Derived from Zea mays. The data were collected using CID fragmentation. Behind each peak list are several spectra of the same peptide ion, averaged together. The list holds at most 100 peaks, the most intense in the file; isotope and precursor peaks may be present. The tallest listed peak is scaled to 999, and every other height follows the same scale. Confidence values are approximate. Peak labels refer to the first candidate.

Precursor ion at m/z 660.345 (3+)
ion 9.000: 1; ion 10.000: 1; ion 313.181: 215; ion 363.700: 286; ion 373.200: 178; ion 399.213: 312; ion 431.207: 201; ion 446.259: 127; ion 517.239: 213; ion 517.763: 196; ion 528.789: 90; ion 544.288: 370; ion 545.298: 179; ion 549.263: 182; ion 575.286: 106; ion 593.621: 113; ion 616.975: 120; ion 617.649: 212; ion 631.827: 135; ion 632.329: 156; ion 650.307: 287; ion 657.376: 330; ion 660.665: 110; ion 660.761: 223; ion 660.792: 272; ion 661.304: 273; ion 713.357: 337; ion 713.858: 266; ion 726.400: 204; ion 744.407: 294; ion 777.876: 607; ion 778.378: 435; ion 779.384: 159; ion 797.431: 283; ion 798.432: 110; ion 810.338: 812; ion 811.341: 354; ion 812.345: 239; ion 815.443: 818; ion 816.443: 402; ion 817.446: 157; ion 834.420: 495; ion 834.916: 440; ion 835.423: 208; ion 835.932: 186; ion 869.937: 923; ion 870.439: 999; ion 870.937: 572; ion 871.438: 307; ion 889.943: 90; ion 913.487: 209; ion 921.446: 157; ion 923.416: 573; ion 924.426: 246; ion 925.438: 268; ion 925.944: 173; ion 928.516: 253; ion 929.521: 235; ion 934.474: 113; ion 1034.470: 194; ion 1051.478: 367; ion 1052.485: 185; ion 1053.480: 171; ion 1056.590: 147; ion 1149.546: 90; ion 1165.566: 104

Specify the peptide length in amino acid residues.
A total of 17 residues.

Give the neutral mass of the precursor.
The neutral mass is 1978.013 Da, from (m/z − 1.00728) × 3.

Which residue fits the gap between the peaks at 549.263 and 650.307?
The gap equals 101.044 and corresponds to threonine (T), which has a residue mass of 101.048.

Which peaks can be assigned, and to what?
549.26: y(4)
650.31: y(5)
810.34: y(6)
923.42: y(7)
1051.48: y(8)
431.21: b(4)
544.29: b(5)
657.38: b(6)
744.41: b(7)
815.44: b(8)
928.52: b(9)
1056.59: b(10)
528.79: b(10)^2+
1034.47: y(8)-NH3
517.24: y(8)-H2O^2+
726.40: b(7)-H2O
363.70: b(7)-H2O^2+
797.43: b(8)-H2O
399.21: b(8)-H2O^2+
313.18: internal AIQ
545.30: b(5) isotope
798.43: b(8)-H2O isotope
811.34: y(6) isotope
812.35: y(6) 2nd isotope
816.44: b(8) isotope
817.45: b(8) 2nd isotope
924.43: y(7) isotope
925.44: y(7) 2nd isotope
929.52: b(9) isotope
1052.49: y(8) isotope
1053.48: y(8) 2nd isotope

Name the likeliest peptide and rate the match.
HHGVLISAIQLC[Carbamidomethyl]TELC[Carbamidomethyl]K 0.99

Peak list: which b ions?
b4, b5, b6, b7, b8, b9 and b10.

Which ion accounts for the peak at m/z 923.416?
For m/z 923.416, the assignment is y(7): the last 7 residues (LCTELCK), charge 1+.